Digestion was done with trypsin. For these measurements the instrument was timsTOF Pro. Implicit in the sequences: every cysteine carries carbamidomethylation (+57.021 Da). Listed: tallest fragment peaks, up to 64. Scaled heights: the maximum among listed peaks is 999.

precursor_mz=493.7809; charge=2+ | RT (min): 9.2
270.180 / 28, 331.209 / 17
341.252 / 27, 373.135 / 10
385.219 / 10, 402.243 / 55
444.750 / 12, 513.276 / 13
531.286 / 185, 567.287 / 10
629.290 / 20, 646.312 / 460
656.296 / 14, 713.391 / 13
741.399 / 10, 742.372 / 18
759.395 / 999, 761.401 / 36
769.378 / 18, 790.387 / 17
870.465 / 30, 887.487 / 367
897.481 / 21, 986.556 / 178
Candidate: VKLDEAGVR (confidence 99%)
Calculated mass: 985.5556 Da
Mass error: -8.5 ppm
Cleavages seen: 6 of 8
Order taken from the database: G7-R9
Peak labels:
331.209  y3
341.252  b3
373.135  DEAG internal
385.219  y4-17
402.243  y4
513.276  y5-18
531.286  y5
629.290  y6-17
646.312  y6
742.372  y7-17
759.395  y7
870.465  y8-17
887.487  y8
986.556  precursor